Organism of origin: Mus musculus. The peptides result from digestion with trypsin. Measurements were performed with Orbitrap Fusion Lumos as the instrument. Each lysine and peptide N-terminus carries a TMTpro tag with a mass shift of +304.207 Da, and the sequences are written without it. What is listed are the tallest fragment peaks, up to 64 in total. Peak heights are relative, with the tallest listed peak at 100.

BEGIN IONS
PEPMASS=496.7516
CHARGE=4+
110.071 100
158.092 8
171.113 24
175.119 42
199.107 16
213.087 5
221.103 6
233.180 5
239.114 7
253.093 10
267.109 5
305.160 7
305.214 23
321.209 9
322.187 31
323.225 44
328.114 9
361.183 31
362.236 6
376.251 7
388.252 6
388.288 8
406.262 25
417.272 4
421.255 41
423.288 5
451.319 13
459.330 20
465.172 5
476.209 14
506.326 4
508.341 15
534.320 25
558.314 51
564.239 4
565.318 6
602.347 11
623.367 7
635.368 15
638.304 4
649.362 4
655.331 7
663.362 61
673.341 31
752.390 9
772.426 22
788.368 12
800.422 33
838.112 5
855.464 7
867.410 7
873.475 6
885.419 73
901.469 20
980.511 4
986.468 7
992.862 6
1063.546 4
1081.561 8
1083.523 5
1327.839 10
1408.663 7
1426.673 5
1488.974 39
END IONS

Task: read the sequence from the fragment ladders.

For the precursor at m/z 496.7516 in charge state 4+, the neutral mass is 1982.977 Da.

y series, reading in from the C-terminus, initial value water plus a proton (19.018):
y1 175.119: +156.101 = R
y2 322.187: +147.068 = F
y3 421.255: +99.068 = V
y4 558.314: +137.059 = H
y5 673.341: +115.027 = D
y6 788.368: +115.027 = D
y7 885.419: +97.051 = P
y8 986.468: +101.049 = T
y9 1083.523: +97.055 = P
Taking the last y ion from MH+ leaves 900.46 = an unresolved gap

From a start of one proton (1.007), the b ions read from the N-terminal end:
b1 406.262: +405.255 = T with the terminal +304.21
b2 534.320: +128.058 = Q
b3 663.362: +129.042 = E
b4 800.422: +137.060 = H
b5 901.469: +101.047 = T
b? 1426.673: +525.204 = an unresolved gap

The peptide TQEHTPTPDDHVFR is the match, with a theoretical mass of 1982.977 Da.

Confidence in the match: almost certain
Annotated peaks:
110.071 imm. H
158.092 y1-NH3
171.113 internal TP-CO
175.119 y1
199.107 internal TP
213.087 internal PD
221.103 internal HT-H2O
239.114 internal HT
253.093 internal DH
267.109 internal EH
305.160 y2-NH3
305.214 cleaved tag
322.187 y2
328.114 internal PDD
406.262 b1
421.255 y3
465.172 internal PDDH
506.326 a2
534.320 b2
558.314 y4
564.239 internal PDDHV
635.368 a3
655.331 y5-H2O
663.362 b3
673.341 y5
772.426 a4
788.368 y6
800.422 b4
867.410 y7-H2O
873.475 a5
885.419 y7
901.469 b5
980.511 b6-H2O
986.468 y8
1081.561 b7-H2O
1083.523 y9
1408.663 b10-H2O
1426.673 b10